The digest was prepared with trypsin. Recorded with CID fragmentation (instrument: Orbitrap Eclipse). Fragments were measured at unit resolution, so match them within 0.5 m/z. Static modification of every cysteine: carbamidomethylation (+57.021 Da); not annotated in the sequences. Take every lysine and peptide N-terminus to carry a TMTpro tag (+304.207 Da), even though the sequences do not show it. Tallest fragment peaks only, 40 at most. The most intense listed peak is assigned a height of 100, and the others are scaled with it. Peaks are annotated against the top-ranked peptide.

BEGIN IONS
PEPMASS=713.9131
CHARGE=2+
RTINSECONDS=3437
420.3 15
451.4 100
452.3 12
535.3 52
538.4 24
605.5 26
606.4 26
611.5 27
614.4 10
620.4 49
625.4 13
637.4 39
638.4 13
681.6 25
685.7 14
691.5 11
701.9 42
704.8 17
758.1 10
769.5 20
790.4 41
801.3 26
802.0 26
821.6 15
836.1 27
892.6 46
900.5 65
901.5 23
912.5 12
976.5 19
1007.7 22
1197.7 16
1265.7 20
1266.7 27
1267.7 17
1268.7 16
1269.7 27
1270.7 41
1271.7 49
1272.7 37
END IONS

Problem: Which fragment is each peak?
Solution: {"420.3": "b1", "451.4": "y1", "452.3": "y1+i", "535.3": "b2", "606.4": "b3", "620.4": "y2-17", "637.4": "y2", "638.4": "y2+i", "704.8": "prec-18^2", "790.4": "b5", "821.6": "y4", "892.6": "y5", "976.5": "b6", "1007.7": "y6"}

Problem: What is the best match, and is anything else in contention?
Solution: DDALAWK (prob. 98%)

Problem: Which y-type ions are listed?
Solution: y1, y2, y4, y5 and y6.